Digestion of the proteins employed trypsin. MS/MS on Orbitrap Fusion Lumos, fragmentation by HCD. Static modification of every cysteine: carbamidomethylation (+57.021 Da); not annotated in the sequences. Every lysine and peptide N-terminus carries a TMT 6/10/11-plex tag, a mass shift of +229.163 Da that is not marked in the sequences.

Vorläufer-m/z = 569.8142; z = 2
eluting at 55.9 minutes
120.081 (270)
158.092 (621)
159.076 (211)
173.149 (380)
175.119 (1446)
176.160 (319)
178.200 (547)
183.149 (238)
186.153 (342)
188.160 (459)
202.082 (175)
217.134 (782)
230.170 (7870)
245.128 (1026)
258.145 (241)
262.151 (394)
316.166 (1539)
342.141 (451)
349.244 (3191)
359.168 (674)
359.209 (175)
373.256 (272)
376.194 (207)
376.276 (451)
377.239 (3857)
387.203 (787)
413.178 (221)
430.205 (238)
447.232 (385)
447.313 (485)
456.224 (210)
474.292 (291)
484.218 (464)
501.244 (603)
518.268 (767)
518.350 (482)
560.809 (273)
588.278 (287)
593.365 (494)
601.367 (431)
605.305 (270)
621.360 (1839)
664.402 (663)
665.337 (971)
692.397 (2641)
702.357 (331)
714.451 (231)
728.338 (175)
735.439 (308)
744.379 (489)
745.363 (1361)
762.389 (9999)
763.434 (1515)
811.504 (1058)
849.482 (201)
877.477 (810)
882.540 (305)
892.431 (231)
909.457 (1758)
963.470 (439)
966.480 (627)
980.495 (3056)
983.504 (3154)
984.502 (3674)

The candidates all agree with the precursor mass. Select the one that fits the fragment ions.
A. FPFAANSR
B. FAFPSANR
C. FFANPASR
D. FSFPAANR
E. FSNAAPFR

The answer is A. Matched ions (b and y): 13 for A, 5 for B, 5 for C, 3 for D and 3 for E.

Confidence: 0.99
Fragment matches:
- imm(F), 120.081
- y1-NH3, 158.092
- y1, 175.119
- int(NS), 202.082
- intact tag, 230.170
- y2-NH3, 245.128
- y2, 262.151
- int(PFA), 316.166
- a1, 349.244
- y3-NH3, 359.168
- y3, 376.194
- b1, 377.239
- int(PFAA), 387.203
- y4-NH3, 430.205
- y4, 447.232
- b2, 474.292
- y5-NH3, 501.244
- y5, 518.268
- p-H2O²⁺, 560.809
- int(PFAANS), 588.278
- a3, 593.365
- b3, 621.360
- a4, 664.402
- y6, 665.337
- b4, 692.397
- a5, 735.439
- y7-H2O, 744.379
- y7-NH3, 745.363
- y7, 762.389
- b5, 763.434
- a6, 849.482
- b6, 877.477